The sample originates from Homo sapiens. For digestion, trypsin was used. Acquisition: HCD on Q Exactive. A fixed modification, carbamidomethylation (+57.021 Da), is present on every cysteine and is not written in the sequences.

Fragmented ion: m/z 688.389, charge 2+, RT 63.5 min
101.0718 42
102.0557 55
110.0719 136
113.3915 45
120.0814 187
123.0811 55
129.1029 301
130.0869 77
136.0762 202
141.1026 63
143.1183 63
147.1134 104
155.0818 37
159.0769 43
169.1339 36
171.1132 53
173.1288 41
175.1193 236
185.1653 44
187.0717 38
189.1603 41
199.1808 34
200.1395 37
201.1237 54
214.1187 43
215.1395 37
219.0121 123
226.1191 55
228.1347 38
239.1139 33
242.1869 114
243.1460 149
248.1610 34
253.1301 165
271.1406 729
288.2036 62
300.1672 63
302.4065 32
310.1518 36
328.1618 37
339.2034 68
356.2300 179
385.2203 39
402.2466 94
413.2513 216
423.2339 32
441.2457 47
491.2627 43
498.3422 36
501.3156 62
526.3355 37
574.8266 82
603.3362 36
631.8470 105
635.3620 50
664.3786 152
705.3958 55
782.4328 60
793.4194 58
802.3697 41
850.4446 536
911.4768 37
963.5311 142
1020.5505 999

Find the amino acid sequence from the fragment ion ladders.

Precursor m/z 688.389, charge 2+, neutral mass 1374.763 Da.

y fragments, read from the C-terminus, starting with one water and one proton (19.018):
y1 175.1193: +156.1015 = R
y2 288.2036: +113.0843 = L/I
y3 402.2466: +114.0430 = N
y4 501.3156: +99.0690 = V
y5 664.3786: +163.0630 = Y
y6 793.4194: +129.0408 = E
y7 850.4446: +57.0252 = G
y8 963.5311: +113.0865 = L/I
y9 1020.5505: +57.0194 = G
Beyond the last y ion, up to the whole peptide (MH+): 355.22 = a gap, not read here

The b-ion series, read from the N-terminus, with a start of 1.007 (one proton):
b(n) 356.2300: +355.2227 = a gap, not read here
b(n) 413.2513: +57.0213 = G
b(n) 526.3355: +113.0842 = L/I

What the steps support is [gap 355.2227]GLGEYVNLR; they leave the rest open. Read L as L or I.

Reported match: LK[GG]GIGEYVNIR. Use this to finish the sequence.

- LK[GG]: calculated 355.222, observed 355.2227
Its calculated mass is 1374.762 Da, and the precursor gives 1374.763.

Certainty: high, 99%
Peaks accounted for:
175.1193,y1 +R
288.2036,y2 +I
402.2466,y3 +N
501.3156,y4 +V
664.3786,y5 +Y
793.4194,y6 +E
850.4446,y7 +G
963.5311,y8 +I
1020.5505,y9 +G
631.8470,y10^2 +K[GG]
356.2300,b2 +LK[GG]
413.2513,b3 +G
526.3355,b4 +I
385.2203,y3-17
339.2034,b2-17
498.3422,a4
143.1183,GI-28 internal
159.0769,GE-28 internal
171.1132,GI internal
187.0717,GE internal
200.1395,NI-28 internal
214.1187,VN internal
228.1347,NI internal
300.1672,K[GG]G internal
102.0557,imm E
136.0762,imm Y